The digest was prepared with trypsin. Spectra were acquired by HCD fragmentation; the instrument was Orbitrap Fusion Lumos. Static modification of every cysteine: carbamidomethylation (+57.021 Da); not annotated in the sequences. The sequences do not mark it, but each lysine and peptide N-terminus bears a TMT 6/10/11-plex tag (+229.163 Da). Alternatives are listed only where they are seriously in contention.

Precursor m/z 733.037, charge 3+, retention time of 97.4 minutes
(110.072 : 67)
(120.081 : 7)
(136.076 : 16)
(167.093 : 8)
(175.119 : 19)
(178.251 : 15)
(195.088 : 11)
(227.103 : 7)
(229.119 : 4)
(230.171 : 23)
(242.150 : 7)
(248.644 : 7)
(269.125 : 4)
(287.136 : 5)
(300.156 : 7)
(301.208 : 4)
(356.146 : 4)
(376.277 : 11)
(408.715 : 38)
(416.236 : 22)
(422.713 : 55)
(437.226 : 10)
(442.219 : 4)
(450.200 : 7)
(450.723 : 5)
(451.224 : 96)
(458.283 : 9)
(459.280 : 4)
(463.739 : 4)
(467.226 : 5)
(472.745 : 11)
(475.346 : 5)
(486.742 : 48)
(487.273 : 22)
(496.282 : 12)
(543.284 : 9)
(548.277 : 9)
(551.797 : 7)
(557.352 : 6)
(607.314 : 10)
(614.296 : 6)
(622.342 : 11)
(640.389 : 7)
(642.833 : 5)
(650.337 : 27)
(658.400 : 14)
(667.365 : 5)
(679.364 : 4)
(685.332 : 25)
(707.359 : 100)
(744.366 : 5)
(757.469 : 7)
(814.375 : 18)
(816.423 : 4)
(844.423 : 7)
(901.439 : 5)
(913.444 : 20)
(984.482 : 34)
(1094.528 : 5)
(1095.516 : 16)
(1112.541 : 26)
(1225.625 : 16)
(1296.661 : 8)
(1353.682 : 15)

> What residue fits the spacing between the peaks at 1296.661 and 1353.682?
The spacing comes out at 57.021. That corresponds to glycine (G), residue mass 57.021.

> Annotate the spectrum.
y1 +R: 175.12
y3 +YE: 467.23
y4 +F: 614.30
y5 +A: 685.33
y6 +E: 814.38
y7 +V: 913.44
y8 +A: 984.48
y9 +Q: 1112.54
y10 +L: 1225.63
y11 +A: 1296.66
y12 +G: 1353.68
b1 +A: 301.21
b2 +D: 416.24
b3 +A: 487.27
b4 +Y: 650.34
b5 +G: 707.36
b6 +H: 844.42
b6++: 422.71
b7 +G: 901.44
b7++: 451.22
b8++ +A: 486.74
b9++ +L: 543.28
b10++ +Q: 607.31
b11++ +A: 642.83
y2-NH3: 287.14
y3-NH3: 450.20
y9-H2O: 1094.53
y9-NH3: 1095.52
b7-H2O++: 442.22
a3: 459.28
a4: 622.34
a5: 679.36
a6: 816.42
int(GH-CO): 167.09
int(GH): 195.09
int(VE): 229.12
int(LQ): 242.15
int(AVE): 300.16
imm H: 110.07
imm F: 120.08
imm Y: 136.08
intact tag: 230.17

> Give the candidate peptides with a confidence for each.
ADAYGHGALQAVEAFYER 0.99